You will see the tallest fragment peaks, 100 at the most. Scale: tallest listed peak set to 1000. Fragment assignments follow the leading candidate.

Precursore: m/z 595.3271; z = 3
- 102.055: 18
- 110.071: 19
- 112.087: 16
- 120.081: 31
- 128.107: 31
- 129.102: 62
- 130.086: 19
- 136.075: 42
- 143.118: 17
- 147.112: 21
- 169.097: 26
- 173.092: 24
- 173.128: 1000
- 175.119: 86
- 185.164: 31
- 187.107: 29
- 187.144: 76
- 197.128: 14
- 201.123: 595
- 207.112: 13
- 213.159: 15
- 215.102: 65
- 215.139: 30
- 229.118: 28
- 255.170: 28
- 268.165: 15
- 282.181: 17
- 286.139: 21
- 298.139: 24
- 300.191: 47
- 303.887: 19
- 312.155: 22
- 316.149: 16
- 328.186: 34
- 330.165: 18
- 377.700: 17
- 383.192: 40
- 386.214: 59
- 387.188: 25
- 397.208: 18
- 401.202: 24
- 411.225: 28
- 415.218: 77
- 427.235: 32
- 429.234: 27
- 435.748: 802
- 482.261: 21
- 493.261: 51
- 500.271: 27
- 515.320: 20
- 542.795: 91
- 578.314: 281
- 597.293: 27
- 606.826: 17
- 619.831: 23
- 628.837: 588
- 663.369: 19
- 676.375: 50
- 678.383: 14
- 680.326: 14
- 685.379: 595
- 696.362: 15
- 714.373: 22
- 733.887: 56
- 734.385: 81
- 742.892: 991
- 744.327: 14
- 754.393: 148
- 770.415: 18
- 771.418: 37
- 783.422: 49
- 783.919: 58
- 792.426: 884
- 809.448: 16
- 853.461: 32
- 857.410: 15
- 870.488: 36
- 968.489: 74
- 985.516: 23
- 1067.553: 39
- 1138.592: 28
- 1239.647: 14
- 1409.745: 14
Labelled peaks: [(175.119, "y1 +R"), (771.418, "y6"), (386.214, "y6^2"), (870.488, "y7 +V"), (435.748, "y7^2"), (985.516, "y8 +D"), (493.261, "y8^2"), (542.795, "y9^2 +V"), (578.314, "y10^2 +A"), (628.837, "y11^2 +T"), (685.379, "y12^2 +L"), (742.892, "y13^2 +D"), (792.426, "y14^2 +V"), (201.123, "b2 +SL"), (300.191, "b3 +V"), (415.218, "b4 +D"), (754.393, "y6-NH3"), (377.700, "y6-NH3^2"), (853.461, "y7-NH3"), (427.235, "y7-NH3^2"), (968.489, "y8-NH3"), (1067.553, "y9-NH3"), (1138.592, "y10-NH3"), (1239.647, "y11-NH3"), (619.831, "y11-H2O^2"), (676.375, "y12-H2O^2"), (733.887, "y13-H2O^2"), (734.385, "y13-NH3^2"), (783.422, "y14-H2O^2"), (783.919, "y14-NH3^2"), (282.181, "b3-H2O"), (397.208, "b4-H2O"), (173.128, "a2"), (173.092, "int(TA)"), (185.164, "int(LV-CO)"), (187.107, "int(VD-CO)"), (187.144, "int(LT-CO)"), (197.128, "int(VP)"), (213.159, "int(LV)"), (215.102, "int(VD)"), (215.139, "int(LT)"), (229.118, "int(DL)"), (286.139, "int(AVD)"), (312.155, "int(DVP)"), (328.186, "int(LVD)"), (330.165, "int(DLT)"), (387.188, "int(TAVD)"), (401.202, "int(DLTA)"), (411.225, "int(VDVP)"), (429.234, "int(VDLT)"), (112.087, "immonium R-NH3")]
Best match: SLVDLTAVDVPTRQNR
Posterior probability: 99%
Alternatives: n/a
PTMs: none
Chemical formula: C75H130N24O26
Calculated monoisotopic mass: 1782.9588 Da
Bond coverage: 10 of 15
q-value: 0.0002
Observed mass: 1782.959 Da

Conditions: The sample was obtained from Homo sapiens. The digesting enzyme was trypsin. The instrument in this experiment was Q Exactive; ions were fragmented by HCD.